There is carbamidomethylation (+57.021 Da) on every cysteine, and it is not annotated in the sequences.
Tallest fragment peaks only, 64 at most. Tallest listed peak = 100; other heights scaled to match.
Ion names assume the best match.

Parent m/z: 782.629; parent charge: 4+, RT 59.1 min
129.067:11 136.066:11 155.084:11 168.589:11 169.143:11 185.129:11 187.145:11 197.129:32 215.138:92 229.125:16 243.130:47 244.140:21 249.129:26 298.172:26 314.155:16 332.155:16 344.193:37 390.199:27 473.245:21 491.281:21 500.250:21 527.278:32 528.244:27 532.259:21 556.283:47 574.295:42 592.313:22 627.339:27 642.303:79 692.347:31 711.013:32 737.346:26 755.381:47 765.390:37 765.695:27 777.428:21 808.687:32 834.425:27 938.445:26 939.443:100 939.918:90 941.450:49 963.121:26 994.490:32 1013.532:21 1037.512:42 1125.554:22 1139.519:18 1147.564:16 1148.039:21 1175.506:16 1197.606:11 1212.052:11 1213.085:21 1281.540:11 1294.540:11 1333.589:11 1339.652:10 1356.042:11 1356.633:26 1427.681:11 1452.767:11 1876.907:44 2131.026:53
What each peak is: 939.443 is y_16++, 215.138 is a_2, 642.303 is y_5, 2131.026 is y_19, 941.450 is y_7, 243.130 is b_2, 755.381 is y_6, 574.295 is b_5-H2O, 1037.512 is y_18++, 197.129 is internal-PV, 527.278 is y_4, 711.013 is y_19+++, 994.490 is y_8-H2O, 390.199 is b_3, 834.425 is b_7, 1356.633 is y_11, 473.245 is b_4-H2O, 1147.564 is y_20++, 185.129 is internal-AL, 1212.052 is y_21++, 1427.681 is y_12
Best hit: EIFTTLEYGPVPESHACALAWLDTHNR
Confidence in the match: 99%
Other possibilities: none
PTMs: only the fixed ones | Formula: C140H207N37O43S | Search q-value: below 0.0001 | Residues the ladder does not order: E1-I2, T4-L6, P10-V11, P12-H15, C17-A20, T24-R27

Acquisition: Protease used: trypsin.